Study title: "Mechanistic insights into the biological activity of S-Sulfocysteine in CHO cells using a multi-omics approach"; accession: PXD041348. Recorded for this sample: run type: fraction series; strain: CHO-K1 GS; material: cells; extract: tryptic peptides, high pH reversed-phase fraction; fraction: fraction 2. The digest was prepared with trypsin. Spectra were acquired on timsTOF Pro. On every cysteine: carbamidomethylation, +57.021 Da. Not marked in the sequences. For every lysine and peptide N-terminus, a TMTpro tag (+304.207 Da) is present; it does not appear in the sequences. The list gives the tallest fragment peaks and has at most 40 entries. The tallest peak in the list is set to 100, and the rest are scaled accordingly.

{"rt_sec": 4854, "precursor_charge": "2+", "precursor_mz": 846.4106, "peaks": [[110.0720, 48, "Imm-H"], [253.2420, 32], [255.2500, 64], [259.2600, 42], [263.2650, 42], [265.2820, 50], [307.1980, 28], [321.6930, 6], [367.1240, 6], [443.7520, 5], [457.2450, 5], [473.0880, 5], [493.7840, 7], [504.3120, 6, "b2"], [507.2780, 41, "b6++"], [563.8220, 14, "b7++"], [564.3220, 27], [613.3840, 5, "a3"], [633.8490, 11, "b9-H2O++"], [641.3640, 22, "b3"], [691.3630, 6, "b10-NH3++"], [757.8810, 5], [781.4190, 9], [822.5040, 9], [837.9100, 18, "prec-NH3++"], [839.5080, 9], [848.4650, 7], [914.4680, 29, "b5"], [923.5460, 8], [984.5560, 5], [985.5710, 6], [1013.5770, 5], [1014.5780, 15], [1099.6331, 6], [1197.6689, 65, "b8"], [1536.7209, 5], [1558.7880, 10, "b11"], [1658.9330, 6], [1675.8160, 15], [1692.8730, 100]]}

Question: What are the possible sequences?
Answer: QAHLCVLASNCD, 99%

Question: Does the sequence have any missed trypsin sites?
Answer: No.

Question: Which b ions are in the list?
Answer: b2, b3, b5, b6, b7, b8 and b11.

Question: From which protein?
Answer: 40S ribosomal protein S12 (LOC103163856, A0A9J7KCQ7), residues 62 to 73; number of other genes with the same peptide: 4.

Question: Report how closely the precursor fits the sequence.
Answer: Taking 846.4119 as the calculated m/z, the error equals -1.5 ppm.